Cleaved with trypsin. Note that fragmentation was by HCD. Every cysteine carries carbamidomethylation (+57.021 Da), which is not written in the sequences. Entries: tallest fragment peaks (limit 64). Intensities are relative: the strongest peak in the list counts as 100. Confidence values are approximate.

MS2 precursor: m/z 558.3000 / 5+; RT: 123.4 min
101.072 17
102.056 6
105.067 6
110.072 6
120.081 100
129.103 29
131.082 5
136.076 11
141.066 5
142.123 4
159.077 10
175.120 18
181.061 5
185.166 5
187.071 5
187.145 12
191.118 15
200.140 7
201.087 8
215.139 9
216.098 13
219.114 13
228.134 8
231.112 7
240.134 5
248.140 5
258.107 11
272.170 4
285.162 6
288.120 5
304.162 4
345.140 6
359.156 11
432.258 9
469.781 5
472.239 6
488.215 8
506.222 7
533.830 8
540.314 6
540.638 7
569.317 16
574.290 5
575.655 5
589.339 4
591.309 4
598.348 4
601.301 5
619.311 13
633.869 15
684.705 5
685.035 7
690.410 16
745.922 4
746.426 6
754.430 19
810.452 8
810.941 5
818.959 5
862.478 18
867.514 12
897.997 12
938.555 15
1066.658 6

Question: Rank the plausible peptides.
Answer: ITGEAFVQFASQELAEKALGKHKER
Confidence: 99%

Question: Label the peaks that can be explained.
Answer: y1 at 175.120, y2 at 304.162, y3 at 432.258, y4 at 569.317, y4++ at 285.162, y6 at 754.430, y7 at 867.514, y8 at 938.555, y8++ at 469.781, y9 at 1066.658, y9++ at 533.830, y10++ at 598.348, y11++ at 633.869, y12++ at 690.410, y14++ at 818.959, y15++ at 862.478, y16++ at 897.997, b2 at 215.139, b5 at 472.239, b6 at 619.311, y13-H2O++ at 745.922, y13-NH3++ at 746.426, y14-NH3++ at 810.452, b6-H2O at 601.301, a2 at 187.145, int. TG-CO at 131.082, int. TG-H2O at 141.066, int. TG at 159.077, int. GE at 187.071, int. AF-CO at 191.118, int. KA at 200.140, int. EA at 201.087, int. SQ at 216.098, int. AF at 219.114, int. VQ at 228.134, int. QE at 258.107, int. TGE at 288.120, int. SQE at 345.140, int. TGEA at 359.156, imm. Q at 101.072, imm. E at 102.056, imm. H at 110.072, imm. F at 120.081